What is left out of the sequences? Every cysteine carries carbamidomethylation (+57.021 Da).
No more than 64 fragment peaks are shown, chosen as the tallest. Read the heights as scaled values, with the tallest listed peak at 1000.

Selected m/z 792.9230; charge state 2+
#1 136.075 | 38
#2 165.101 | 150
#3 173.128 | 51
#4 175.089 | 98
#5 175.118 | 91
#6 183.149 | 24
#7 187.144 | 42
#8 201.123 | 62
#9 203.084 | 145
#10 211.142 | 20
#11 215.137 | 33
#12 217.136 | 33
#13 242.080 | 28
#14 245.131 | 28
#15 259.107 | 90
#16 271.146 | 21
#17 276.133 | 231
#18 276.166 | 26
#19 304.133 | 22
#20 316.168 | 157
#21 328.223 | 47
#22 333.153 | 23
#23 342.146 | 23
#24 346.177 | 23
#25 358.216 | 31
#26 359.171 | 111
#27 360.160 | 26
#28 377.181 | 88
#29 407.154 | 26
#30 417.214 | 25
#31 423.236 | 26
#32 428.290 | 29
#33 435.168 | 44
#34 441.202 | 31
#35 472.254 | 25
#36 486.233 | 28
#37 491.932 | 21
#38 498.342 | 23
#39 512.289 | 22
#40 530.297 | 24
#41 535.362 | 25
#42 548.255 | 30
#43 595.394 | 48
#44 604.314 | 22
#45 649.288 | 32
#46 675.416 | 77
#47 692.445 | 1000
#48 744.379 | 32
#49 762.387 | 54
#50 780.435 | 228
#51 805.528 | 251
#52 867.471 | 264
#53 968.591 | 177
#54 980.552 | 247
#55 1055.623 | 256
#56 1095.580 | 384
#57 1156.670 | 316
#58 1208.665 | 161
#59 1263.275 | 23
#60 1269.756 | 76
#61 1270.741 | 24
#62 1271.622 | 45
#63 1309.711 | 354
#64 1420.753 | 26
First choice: FQTIDLSPFLFTR (99%)
Modifications: none | Monoisotopic mass: 1583.8348 Da | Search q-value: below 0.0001 | Taxon: Homo sapiens | Precursor neutral mass: 1583.831 Da
Identified fragments: 1095.580: y9; 1309.711: y11; 867.471: y7; 980.552: y8; 276.133: b2; 780.435: y6; 1208.665: y10; 359.171: b3-H2O; 175.118: y1; 259.107: b2-NH3; 377.181: b3; 1420.753: y12-NH3; 276.166: y2; 423.236: y3; 472.254: b4-H2O
Looks chimeric with: AMLLTSYLPPPLLR [z=2] - 203.084: b2; 316.168: b3; 498.342: y4; 530.297: b5; 595.394: y5; 692.445: y6; 805.528: y7; 968.591: y8; 1055.623: y9; 1156.670: y10; 1269.756: y11

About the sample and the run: Biological source: Homo sapiens. Sample conditions: material: retinal pigment epithelium, organelle-enriched fraction; clinical group: no AMD (Minnesota Grading System stage 1). Protein digestion was performed with trypsin. Tandem mass spectra were obtained on Orbitrap Fusion Lumos.